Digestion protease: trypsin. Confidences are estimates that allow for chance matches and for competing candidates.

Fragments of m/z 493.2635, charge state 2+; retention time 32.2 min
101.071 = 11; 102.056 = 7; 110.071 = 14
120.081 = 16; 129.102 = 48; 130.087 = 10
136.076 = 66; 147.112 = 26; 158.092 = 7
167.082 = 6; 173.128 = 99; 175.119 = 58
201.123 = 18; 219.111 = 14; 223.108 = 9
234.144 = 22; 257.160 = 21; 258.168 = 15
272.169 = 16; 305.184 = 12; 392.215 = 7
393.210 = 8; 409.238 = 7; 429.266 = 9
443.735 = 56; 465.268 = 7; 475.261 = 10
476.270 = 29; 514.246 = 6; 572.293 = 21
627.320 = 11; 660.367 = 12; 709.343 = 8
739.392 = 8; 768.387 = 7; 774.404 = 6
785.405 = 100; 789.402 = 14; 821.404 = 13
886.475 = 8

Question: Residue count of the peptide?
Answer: Number of residues: 9.

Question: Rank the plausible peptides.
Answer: TVGGVYHPR (confidence 99%)

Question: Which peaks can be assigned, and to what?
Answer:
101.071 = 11 [unassigned]; 102.056 = 7 [unassigned]; 110.071 = 14 [H immonium]
120.081 = 16 [unassigned]; 129.102 = 48 [unassigned]; 130.087 = 10 [unassigned]
136.076 = 66 [Y immonium]; 147.112 = 26 [unassigned]; 158.092 = 7 [y1-NH3]
167.082 = 6 [unassigned]; 173.128 = 99 [a2]; 175.119 = 58 [y1]
201.123 = 18 [b2]; 219.111 = 14 [unassigned]; 223.108 = 9 [unassigned]
234.144 = 22 [unassigned]; 257.160 = 21 [unassigned]; 258.168 = 15 [unassigned]
272.169 = 16 [y2]; 305.184 = 12 [unassigned]; 392.215 = 7 [unassigned]
393.210 = 8 [y7++]; 409.238 = 7 [unassigned]; 429.266 = 9 [unassigned]
443.735 = 56 [unassigned]; 465.268 = 7 [unassigned]; 475.261 = 10 [unassigned]
476.270 = 29 [unassigned]; 514.246 = 6 [unassigned]; 572.293 = 21 [y4]
627.320 = 11 [unassigned]; 660.367 = 12 [unassigned]; 709.343 = 8 [unassigned]
739.392 = 8 [unassigned]; 768.387 = 7 [unassigned]; 774.404 = 6 [unassigned]
785.405 = 100 [y7]; 789.402 = 14 [unassigned]; 821.404 = 13 [unassigned]
886.475 = 8 [unassigned]

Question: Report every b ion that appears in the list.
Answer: b2.